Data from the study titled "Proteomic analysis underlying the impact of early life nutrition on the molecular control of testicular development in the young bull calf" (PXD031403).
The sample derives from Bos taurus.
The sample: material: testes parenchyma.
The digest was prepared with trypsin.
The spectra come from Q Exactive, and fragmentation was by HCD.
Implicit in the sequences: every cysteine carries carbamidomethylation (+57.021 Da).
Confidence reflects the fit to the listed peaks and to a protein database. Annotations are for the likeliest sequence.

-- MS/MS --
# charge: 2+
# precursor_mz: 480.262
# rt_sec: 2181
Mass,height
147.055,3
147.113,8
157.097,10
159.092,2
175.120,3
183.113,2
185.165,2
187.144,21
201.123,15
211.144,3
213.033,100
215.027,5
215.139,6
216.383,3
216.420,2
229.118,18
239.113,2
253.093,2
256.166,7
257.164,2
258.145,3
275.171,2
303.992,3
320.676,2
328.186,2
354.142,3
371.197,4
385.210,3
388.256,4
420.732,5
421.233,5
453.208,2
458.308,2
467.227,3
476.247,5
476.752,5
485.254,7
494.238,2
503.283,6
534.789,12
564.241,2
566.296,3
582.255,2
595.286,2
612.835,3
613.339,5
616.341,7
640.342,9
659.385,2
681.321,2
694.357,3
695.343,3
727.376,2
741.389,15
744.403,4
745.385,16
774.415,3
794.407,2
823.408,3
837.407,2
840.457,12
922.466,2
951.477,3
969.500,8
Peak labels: y1 at 175.120; a2 at 187.144; b2 at 215.139; y7-H2O^2 at 420.732; y5 at 616.341; y6-H2O at 727.376; y6 at 745.385; y7-H2O at 840.457
Suggested sequence: TLEAQLER - 90%
Mods: none
Molecular formula: C40H70N12O15
Theoretical neutral mass: 958.5084 Da
Protein: Mitotic spindle assembly checkpoint protein MAD1 (MAD1L1, A0A3Q1MWV1)
Protein's organism: Bos taurus